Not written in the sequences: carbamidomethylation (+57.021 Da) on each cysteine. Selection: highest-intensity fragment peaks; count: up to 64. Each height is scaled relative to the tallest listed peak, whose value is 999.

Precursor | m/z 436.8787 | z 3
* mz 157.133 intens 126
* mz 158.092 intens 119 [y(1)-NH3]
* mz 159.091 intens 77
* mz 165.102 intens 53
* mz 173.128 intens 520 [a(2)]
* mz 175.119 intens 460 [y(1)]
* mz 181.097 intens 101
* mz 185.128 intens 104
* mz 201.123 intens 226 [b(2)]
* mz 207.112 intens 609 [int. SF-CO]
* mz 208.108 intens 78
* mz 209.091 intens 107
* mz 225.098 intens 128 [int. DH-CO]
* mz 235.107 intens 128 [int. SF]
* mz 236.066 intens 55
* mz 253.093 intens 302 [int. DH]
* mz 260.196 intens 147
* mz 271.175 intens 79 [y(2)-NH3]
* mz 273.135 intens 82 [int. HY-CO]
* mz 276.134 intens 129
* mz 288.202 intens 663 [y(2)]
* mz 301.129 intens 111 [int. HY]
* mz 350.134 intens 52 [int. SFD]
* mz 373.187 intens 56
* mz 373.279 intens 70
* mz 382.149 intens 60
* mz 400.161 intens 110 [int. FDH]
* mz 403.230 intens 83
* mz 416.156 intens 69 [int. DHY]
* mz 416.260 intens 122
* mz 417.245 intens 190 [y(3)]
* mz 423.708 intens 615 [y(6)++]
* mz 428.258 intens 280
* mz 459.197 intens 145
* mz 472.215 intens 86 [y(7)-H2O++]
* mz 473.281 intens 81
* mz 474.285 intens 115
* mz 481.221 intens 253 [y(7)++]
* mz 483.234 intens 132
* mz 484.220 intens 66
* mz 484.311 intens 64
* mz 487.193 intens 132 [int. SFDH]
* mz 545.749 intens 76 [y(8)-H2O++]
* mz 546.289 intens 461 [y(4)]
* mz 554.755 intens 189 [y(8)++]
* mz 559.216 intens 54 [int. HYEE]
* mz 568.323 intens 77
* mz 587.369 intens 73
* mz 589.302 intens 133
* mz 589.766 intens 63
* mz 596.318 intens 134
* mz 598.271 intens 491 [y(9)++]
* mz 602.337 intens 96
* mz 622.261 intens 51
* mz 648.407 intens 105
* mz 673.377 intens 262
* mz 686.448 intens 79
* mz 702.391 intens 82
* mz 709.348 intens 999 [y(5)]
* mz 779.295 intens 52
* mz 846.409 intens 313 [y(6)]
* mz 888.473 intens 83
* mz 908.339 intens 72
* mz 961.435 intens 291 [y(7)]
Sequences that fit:
1. LSFDHYEELR, probability 99%
Modifications: none | Chemical formula: C59H85N15O19 | Theoretical neutral mass: 1307.6146 Da | Mass error: -0.3 ppm | Bond coverage: 9 of 9 | Source protein: Elongation factor G (SPO3533, Q5LMN0) | Taxon: Ruegeria pomeroyi | Stretches of unproven order: none

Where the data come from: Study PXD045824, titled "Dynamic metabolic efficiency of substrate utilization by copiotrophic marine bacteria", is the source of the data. The study's record names Alteromonas macleodii and Ruegeria pomeroyi DSS-3. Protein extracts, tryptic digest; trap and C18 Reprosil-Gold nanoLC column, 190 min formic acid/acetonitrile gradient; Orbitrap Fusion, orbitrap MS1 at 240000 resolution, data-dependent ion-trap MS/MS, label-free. The sample: strain: DSS-3; material: cells; medium: acetate. Protease for the digest: trypsin. The peptides were measured on Orbitrap Fusion.